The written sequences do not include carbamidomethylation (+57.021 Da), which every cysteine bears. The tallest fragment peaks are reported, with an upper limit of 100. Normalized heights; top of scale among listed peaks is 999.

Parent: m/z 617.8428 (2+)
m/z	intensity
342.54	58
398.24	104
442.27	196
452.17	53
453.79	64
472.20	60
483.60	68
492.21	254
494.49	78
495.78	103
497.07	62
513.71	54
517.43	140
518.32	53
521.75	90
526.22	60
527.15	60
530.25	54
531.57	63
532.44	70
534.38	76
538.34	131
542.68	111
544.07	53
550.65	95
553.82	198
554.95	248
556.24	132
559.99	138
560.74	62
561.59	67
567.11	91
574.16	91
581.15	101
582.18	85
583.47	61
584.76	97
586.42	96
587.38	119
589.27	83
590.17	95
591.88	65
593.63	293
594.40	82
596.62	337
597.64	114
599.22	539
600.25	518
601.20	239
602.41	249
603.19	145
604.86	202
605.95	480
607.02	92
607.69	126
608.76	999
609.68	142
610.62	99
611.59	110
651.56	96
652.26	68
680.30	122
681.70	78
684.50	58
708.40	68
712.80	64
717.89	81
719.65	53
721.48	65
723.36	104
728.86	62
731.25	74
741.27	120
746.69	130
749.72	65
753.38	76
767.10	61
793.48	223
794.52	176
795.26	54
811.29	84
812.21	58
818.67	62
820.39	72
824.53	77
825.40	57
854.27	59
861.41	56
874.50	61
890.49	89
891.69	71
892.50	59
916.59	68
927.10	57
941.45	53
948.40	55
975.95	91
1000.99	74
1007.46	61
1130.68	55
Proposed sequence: GDLGVLYTAGLR - 99%
PTMs: none; Chemical formula: C55H91N15O17; Matched intensity: 17%; Protein's organism: Ceratopteris richardii; Precursor neutral mass: 1233.671 Da; Order not shown by the fragments: G1-V5, T8-A9, G10-R12
Labelled peaks: 398.24 y4-H2O, 442.27 b5, 517.43 y5, 518.32 y5 M+1, 608.76 precursor-H2O²⁺, 680.30 y6, 793.48 y7, 874.50 y8-H2O, 890.49 b9

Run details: The specimen is from Ceratopteris richardii. Sample conditions: run type: fraction series; material: frond extract; extract: native extract, size exclusion chromatography. Digest: trypsin. Mass spectrometer used: Orbitrap Fusion. Low-resolution MS/MS; allow 0.5 m/z on fragment masses.